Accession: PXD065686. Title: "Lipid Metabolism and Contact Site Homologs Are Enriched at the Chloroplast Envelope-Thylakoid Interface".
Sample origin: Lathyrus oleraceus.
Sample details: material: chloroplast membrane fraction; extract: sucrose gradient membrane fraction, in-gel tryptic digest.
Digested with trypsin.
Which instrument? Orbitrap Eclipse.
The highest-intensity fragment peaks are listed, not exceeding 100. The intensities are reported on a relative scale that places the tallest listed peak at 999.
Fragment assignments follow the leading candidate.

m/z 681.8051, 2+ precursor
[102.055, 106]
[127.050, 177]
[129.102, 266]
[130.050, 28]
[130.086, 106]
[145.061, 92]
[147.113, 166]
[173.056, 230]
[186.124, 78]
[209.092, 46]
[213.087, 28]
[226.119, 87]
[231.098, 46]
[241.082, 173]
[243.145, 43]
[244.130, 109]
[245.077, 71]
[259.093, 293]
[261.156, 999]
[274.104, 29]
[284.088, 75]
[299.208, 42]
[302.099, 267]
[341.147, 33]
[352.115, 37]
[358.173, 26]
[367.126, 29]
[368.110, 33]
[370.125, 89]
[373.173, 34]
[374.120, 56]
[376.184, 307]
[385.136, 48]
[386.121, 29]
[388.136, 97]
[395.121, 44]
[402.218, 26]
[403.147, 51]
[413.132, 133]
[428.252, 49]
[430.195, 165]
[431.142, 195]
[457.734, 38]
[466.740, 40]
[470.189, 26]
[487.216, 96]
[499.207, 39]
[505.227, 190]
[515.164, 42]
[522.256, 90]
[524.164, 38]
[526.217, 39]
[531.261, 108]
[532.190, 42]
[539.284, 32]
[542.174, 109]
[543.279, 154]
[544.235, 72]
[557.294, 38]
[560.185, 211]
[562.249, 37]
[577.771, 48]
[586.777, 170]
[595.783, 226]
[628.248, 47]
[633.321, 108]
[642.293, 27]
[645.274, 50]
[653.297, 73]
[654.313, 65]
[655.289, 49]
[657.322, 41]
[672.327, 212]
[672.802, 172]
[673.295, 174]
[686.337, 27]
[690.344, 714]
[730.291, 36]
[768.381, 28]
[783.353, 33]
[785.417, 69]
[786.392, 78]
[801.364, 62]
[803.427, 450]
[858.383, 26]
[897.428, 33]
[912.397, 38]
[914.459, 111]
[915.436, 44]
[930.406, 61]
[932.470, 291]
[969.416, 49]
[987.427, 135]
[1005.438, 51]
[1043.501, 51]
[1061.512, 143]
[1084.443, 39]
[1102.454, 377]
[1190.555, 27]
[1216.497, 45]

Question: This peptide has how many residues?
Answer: Length: 12 residues.

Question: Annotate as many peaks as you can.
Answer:
261.156,y2
690.344,y6
803.427,y7
1102.454,b10
376.184,y3
259.093,internal EE
932.470,y8
302.099,b3
129.102,y1-H2O
173.056,b2
595.783,y10 2+
672.327,y6-H2O
560.185,b5
431.142,b4
505.227,y4
673.295,precursor-NH3 2+
241.082,internal EE-H2O
672.802,precursor-H2O 2+
586.777,y10-H2O 2+
147.113,y1
430.195,internal GKEN(+0.98)
1061.512,y9
987.427,b9
413.132,b4-H2O
914.459,y8-H2O
244.130,y2-NH3
542.174,b5-H2O
531.261,y9 2+
633.321,y5
130.086,y1-NH3
102.055,imm. E
388.136,internal EEE
487.216,y4-H2O
145.061,a2
522.256,y9-H2O 2+
370.125,internal EEE-H2O
186.124,internal GK
284.088,b3-H2O
653.297,y11 2+
245.077,internal DE
785.417,y7-H2O
374.120,internal DEE
403.147,a4
1043.501,y9-H2O
428.252,internal ELGK
969.416,b9-H2O
231.098,internal EE-CO
1216.497,b11
915.436,y8-NH3
243.145,y2-H2O
299.208,internal LGK
532.190,a5
466.740,y8 2+
1084.443,b10-H2O
457.734,y8-H2O 2+
730.291,b7
373.173,internal KEN(+0.98)
274.104,a3
1190.555,y10
358.173,y3-H2O
858.383,b8
402.218,y7 2+

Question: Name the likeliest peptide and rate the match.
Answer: GDEEELGKEN(+0.98)NK
P(correct): 99%

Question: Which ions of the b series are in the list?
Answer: b2, b3, b4, b5, b7, b8, b9, b10 and b11.

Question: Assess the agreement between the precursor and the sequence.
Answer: Computed m/z 681.8046, giving +0.7 ppm error.

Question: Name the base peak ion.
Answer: Peak at m/z 261.156, assigned y2: the last 2 residues (NK), charge 1+.

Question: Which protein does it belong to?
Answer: Oxygen-evolving enhancer protein 1, chloroplastic (PSBO, P14226, Pisum sativum), residues 261 to 272 (shared; other genes: 1).